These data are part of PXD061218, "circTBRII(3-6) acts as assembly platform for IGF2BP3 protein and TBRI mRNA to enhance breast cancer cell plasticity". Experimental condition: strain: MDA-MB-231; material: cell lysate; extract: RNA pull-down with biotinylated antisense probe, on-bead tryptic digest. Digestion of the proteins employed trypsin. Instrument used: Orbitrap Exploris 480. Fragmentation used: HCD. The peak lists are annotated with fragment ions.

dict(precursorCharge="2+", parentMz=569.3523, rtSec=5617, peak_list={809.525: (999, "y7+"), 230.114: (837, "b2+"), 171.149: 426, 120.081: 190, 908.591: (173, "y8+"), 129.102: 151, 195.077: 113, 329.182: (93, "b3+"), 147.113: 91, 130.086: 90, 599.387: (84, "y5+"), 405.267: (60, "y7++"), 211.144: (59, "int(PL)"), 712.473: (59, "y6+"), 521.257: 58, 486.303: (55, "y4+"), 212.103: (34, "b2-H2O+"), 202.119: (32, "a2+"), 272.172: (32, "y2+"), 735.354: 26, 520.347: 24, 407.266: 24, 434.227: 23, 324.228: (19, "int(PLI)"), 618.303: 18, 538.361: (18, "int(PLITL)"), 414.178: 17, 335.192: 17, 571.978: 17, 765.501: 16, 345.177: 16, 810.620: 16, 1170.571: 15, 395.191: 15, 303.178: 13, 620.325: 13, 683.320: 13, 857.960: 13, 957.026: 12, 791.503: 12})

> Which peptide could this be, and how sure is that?
1) TQVPLITLPR (high, 99%)

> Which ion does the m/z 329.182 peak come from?
The ion observed at m/z 329.182 is b3+. It represents the first 3 residues (TQV), charge 1+.

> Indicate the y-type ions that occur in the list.
y2, y4, y5, y6, y7 and y8.